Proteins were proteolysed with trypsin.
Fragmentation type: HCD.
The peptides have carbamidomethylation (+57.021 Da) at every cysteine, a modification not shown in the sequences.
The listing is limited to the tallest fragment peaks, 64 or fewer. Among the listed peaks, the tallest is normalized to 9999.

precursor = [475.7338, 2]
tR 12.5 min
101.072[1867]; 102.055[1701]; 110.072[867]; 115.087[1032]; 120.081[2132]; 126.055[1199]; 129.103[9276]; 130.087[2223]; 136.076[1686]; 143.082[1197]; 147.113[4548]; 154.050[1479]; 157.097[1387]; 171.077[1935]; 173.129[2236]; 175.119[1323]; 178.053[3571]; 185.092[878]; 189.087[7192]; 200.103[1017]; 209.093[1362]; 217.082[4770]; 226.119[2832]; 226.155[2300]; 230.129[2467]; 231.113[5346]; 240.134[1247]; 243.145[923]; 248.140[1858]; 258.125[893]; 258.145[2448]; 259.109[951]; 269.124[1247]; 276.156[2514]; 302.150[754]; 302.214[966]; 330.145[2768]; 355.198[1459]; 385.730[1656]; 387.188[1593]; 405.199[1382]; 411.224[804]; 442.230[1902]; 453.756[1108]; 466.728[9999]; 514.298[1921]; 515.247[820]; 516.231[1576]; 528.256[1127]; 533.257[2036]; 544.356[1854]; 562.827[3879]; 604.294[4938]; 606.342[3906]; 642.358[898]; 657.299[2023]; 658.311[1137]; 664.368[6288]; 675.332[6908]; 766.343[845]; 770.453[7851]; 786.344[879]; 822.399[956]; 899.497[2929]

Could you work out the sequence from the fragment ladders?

The neutral mass is 949.453 Da for the 2+ precursor at m/z 475.7338.

The y ions, taken from the C-terminus, build up from water plus a proton (19.018):
y1 147.113: +128.095 = K
y2 276.156: +129.043 = E
y3 405.199: +129.043 = E
y4 533.257: +128.058 = Q
y5 604.294: +71.037 = A
y6 675.332: +71.038 = A
y7 822.399: +147.067 = F
From: last y ion; to: whole peptide (MH+); difference: 128.06 = Q

Answer: the peptide is QFAAQEEK, with calculated mass 949.451 Da.

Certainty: 99%
Annotation: 466.728 (p-H2O 2+); 129.103 (y1-H2O); 675.332 (y6); 604.294 (y5); 147.113 (y1); 330.145 (b3-NH3); 276.156 (y2); 258.145 (y2-H2O); 130.087 (y1-NH3); 120.081 (immonium F); 533.257 (y4); 657.299 (b6-H2O); 101.072 (a1); 248.140 (a2); 102.055 (immonium E); 387.188 (y3-H2O); 516.231 (y4-NH3); 405.199 (y3); 658.311 (y6-NH3); 528.256 (b5-H2O); 822.399 (y7); 259.109 (b2-NH3); 258.125 (b2-H2O); 786.344 (b7-H2O); 515.247 (y4-H2O)